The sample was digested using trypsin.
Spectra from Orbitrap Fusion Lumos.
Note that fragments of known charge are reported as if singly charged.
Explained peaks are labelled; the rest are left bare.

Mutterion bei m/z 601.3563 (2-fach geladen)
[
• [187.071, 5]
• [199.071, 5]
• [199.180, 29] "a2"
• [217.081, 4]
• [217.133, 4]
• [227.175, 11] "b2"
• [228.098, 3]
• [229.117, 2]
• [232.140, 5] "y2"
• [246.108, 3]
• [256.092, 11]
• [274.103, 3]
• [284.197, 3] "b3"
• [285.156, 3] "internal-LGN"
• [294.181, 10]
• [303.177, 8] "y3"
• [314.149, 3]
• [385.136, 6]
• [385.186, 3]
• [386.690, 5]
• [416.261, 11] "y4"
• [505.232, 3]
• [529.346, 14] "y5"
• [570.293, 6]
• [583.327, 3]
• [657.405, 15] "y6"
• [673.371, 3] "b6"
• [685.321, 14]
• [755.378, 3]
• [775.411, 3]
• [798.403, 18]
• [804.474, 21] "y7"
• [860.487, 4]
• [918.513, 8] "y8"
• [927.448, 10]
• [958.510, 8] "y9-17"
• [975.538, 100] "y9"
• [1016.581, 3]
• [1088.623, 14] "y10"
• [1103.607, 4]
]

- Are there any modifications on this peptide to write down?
  No, there is none to report.

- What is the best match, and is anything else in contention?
  ILGNFQLLAGR
How sure: 99%
Close rivals: -

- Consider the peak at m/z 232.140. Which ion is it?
  m/z 232.140 = y2; the last 2 residues (GR), charge 1+.

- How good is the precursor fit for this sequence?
  Since the calculated m/z is 601.3562, the error works out to +0.1 ppm.

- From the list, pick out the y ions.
  y2, y3, y4, y5, y6, y7, y8, y9 and y10.

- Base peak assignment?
  The ion at m/z 975.538 is y9, corresponding to the last 9 residues (GNFQLLAGR), charge 1+.